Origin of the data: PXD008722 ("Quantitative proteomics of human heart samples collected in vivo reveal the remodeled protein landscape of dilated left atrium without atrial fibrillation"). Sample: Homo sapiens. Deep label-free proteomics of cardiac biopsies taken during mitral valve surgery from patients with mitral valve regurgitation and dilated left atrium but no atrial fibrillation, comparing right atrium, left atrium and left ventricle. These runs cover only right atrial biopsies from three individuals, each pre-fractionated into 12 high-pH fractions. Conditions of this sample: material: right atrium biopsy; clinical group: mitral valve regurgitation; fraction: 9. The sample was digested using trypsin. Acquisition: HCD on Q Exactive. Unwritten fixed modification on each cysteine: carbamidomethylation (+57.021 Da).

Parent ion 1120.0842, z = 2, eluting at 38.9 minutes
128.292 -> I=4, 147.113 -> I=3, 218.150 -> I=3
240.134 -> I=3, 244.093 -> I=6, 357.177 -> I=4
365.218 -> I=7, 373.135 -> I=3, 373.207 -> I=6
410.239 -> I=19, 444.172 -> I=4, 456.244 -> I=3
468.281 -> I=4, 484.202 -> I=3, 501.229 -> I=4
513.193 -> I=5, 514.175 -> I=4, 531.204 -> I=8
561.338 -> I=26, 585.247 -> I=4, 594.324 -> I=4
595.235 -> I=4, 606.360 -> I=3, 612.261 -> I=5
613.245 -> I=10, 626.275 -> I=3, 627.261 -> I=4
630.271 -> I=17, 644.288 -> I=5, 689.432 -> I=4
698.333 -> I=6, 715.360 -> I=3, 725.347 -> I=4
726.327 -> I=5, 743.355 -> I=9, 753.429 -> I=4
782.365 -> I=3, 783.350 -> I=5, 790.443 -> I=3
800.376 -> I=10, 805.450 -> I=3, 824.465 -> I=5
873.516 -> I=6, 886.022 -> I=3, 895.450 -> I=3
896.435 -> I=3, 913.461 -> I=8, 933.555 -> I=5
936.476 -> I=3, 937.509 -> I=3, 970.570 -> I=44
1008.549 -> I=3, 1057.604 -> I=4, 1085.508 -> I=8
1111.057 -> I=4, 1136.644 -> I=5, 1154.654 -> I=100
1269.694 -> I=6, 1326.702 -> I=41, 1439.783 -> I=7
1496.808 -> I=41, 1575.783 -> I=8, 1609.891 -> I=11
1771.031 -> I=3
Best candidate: VSAENEIGIGDPSPPSKPVFAK, very high
Modified residues: none; Elemental formula: C100H159N25O33; Precursor error: +0.3 ppm; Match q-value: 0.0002; Protein match: Titin (TTN, Q8WZ42)
Peak identities:
128.292 -> I=4 unassigned, 147.113 -> I=3 y1, 218.150 -> I=3 y2
240.134 -> I=3 b3-H2O, 244.093 -> I=6 internal-EN, 357.177 -> I=4 internal-NEI
365.218 -> I=7 y3, 373.135 -> I=3 internal-ENE, 373.207 -> I=6 unassigned
410.239 -> I=19 internal-PPSK, 444.172 -> I=4 internal-AENE, 456.244 -> I=3 unassigned
468.281 -> I=4 unassigned, 484.202 -> I=3 b5-NH3, 501.229 -> I=4 b5
513.193 -> I=5 unassigned, 514.175 -> I=4 unassigned, 531.204 -> I=8 unassigned
561.338 -> I=26 y5, 585.247 -> I=4 unassigned, 594.324 -> I=4 internal-PSPPSK
595.235 -> I=4 unassigned, 606.360 -> I=3 internal-PPSKPV, 612.261 -> I=5 b6-H2O
613.245 -> I=10 b6-NH3, 626.275 -> I=3 unassigned, 627.261 -> I=4 unassigned
630.271 -> I=17 b6, 644.288 -> I=5 unassigned, 689.432 -> I=4 y6
698.333 -> I=6 unassigned, 715.360 -> I=3 a7, 725.347 -> I=4 b7-H2O
726.327 -> I=5 b7-NH3, 743.355 -> I=9 b7, 753.429 -> I=4 unassigned
782.365 -> I=3 b8-H2O, 783.350 -> I=5 b8-NH3, 790.443 -> I=3 unassigned
800.376 -> I=10 b8, 805.450 -> I=3 y16^2, 824.465 -> I=5 unassigned
873.516 -> I=6 y8, 886.022 -> I=3 unassigned, 895.450 -> I=3 b9-H2O
896.435 -> I=3 b9-NH3, 913.461 -> I=8 b9, 933.555 -> I=5 unassigned
936.476 -> I=3 unassigned, 937.509 -> I=3 unassigned, 970.570 -> I=44 y9
1008.549 -> I=3 unassigned, 1057.604 -> I=4 y10, 1085.508 -> I=8 b11
1111.057 -> I=4 unassigned, 1136.644 -> I=5 y11-H2O, 1154.654 -> I=100 y11
1269.694 -> I=6 unassigned, 1326.702 -> I=41 y13, 1439.783 -> I=7 y14
1496.808 -> I=41 y15, 1575.783 -> I=8 unassigned, 1609.891 -> I=11 y16
1771.031 -> I=3 unassigned